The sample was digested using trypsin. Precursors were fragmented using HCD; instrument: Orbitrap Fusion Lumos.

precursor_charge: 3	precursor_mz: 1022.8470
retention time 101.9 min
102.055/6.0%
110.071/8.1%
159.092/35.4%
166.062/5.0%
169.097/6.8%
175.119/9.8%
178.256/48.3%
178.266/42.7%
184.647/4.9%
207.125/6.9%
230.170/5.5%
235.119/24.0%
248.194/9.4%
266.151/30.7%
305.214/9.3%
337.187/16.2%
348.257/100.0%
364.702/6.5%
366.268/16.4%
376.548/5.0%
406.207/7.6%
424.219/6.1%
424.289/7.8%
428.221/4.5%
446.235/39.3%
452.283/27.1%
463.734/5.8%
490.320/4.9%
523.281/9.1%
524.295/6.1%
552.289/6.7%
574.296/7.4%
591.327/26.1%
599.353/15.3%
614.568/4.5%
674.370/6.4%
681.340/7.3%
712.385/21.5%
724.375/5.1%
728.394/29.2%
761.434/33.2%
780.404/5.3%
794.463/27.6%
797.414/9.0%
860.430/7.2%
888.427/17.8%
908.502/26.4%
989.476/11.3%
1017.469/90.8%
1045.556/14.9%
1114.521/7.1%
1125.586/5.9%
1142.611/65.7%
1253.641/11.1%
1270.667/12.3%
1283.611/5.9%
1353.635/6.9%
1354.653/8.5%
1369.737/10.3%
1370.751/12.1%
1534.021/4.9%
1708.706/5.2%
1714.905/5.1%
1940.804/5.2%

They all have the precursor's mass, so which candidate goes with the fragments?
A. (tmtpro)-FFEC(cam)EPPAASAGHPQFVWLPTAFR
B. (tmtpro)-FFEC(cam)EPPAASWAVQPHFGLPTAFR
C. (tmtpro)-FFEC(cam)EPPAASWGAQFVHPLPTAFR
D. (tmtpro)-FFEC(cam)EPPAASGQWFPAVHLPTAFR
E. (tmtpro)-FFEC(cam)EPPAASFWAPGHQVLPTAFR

B, which is (tmtpro)-FFEC(cam)EPPAASWAVQPHFGLPTAFR. Match counts for b and y ions: 9 for A, 16 for B, 9 for C, 9 for D and 9 for E.

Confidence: secure, 99%
Peak assignments: 175.119 y1 +R, 591.327 y5, 761.434 y7 +GL, 908.502 y8 +F, 1045.556 y9 +H, 523.281 y9^2, 1142.611 y10 +P, 1270.667 y11 +Q, 1369.737 y12 +V, 452.283 b1 +(tmtpro)-F, 599.353 b2 +F, 728.394 b3 +E, 888.427 b4 +C(cam), 1017.469 b5 +E, 1114.521 b6 +P, 1353.635 b9 +PAA, 574.296 y5-17, 446.235 y8-17^2, 1125.586 y10-17, 1253.641 y11-17, 712.385 y13-17^2, 424.289 a1, 860.430 a4, 989.476 a5, 169.097 internal PA, 207.125 internal PH-28, 235.119 internal PH, 266.151 internal PPA, 337.187 internal PPAA, 424.219 internal PPAAS, 552.289 internal PHFGL, 102.055 imm. E, 110.071 imm. H, 159.092 imm. W, 305.214 whole tag, 1370.751 y12 iso1